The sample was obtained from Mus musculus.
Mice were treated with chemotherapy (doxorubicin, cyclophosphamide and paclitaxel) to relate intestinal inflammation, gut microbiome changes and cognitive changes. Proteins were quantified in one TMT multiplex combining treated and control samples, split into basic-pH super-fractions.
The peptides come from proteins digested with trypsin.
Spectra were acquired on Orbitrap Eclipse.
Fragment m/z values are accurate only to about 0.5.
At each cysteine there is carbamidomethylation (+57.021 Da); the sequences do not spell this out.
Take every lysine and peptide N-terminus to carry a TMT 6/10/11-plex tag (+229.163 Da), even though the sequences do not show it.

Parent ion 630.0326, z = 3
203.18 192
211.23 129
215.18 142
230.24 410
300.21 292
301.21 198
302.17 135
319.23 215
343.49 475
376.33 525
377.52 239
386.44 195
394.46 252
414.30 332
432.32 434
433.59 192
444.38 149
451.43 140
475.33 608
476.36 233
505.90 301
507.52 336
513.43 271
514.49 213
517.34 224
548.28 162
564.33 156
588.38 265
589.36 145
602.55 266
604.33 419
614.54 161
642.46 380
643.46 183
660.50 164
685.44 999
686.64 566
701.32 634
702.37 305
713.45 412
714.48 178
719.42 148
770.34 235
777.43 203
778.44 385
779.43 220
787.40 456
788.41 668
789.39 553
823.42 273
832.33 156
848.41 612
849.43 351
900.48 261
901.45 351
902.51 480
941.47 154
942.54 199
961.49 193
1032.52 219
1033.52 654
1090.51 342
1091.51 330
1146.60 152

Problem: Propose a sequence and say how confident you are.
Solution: DSPGDFLELPIVK, probability 99%

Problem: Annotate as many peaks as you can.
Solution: 685.44 (y4); 701.32 (b5); 848.41 (b6); 475.33 (y2); 376.33 (y1); 432.32 (b2); 849.43 (b6 M+1); 1090.51 (b8); 702.37 (b5 M+1); 602.55 (b9^2); 588.38 (y3); 476.36 (y2 M+1); 961.49 (b7)

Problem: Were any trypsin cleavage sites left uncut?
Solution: Missed cleavages: none.